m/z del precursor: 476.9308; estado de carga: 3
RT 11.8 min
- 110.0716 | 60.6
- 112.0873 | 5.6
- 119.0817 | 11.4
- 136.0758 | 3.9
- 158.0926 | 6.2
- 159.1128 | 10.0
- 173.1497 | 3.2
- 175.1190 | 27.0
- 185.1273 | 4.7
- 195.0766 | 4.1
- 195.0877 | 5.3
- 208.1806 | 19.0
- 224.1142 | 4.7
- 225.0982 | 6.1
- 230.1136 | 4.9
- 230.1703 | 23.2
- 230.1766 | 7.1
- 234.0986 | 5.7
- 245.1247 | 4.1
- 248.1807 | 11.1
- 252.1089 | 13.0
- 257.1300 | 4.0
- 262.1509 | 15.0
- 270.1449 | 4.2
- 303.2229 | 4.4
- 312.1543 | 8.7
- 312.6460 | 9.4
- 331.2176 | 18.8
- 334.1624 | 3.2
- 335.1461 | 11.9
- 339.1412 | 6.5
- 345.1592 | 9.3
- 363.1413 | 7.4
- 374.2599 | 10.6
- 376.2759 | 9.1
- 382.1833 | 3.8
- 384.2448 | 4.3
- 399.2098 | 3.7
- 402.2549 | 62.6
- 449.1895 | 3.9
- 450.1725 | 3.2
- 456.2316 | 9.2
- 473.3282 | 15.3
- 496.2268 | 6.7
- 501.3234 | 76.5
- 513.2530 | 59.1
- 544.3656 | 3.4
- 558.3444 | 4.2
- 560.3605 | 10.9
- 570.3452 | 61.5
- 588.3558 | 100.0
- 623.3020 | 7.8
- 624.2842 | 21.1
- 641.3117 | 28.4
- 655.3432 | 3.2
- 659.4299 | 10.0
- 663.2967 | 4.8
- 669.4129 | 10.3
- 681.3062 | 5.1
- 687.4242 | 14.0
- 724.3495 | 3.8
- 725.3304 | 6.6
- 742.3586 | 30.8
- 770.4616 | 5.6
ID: (tmt)-TAVSVTQGGHSR - confident
Formula: C56[13C]4H102N19[15N]O20
Calculated monoisotopic mass: 1427.7684 Da
Bonds covered: 11 of 11
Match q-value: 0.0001
Taxon: Homo sapiens
Measured neutral mass: 1427.771 Da
Residues the ladder does not order: none
Peaks accounted for:
| m/z | ion |
|---|---|
| 175.12 | y1 +R |
| 262.15 | y2 +S |
| 399.21 | y3 +H |
| 456.23 | y4 +G |
| 513.25 | y5 +G |
| 257.13 | y5^2+ |
| 641.31 | y6 +Q |
| 742.36 | y7 +T |
| 331.22 | b1 +(tmt)-T |
| 402.25 | b2 +A |
| 501.32 | b3 +V |
| 588.36 | b4 +S |
| 687.42 | b5 +V |
| 158.09 | y1-17 |
| 245.12 | y2-17 |
| 382.18 | y3-17 |
| 496.23 | y5-17 |
| 623.30 | y6-18 |
| 624.28 | y6-17 |
| 312.15 | y6-18^2+ |
| 312.65 | y6-17^2+ |
| 724.35 | y7-18 |
| 725.33 | y7-17 |
| 384.24 | b2-18 |
| 570.35 | b4-18 |
| 669.41 | b5-18 |
| 770.46 | b6-18 |
| 303.22 | a1 |
| 374.26 | a2 |
| 473.33 | a3 |
| 560.36 | a4 |
| 659.43 | a5 |
| 195.09 | int(GH) |
| 225.10 | int(HS) |
| 230.11 | int(TQ) |
| 252.11 | int(GGH) |
| 339.14 | int(GGHS) |
| 110.07 | Imm-H |
| 112.09 | Imm-R-17 |
| 230.17 | tag ion |

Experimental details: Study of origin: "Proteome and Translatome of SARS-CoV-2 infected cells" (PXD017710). The analysed material came from Homo sapiens. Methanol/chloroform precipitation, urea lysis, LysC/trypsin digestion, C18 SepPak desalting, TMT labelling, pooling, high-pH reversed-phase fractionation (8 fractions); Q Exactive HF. The sample: run type: fraction series; material: cells; fraction: 8. The digest was prepared with trypsin. Instrument: Q Exactive HF; fragmentation: HCD.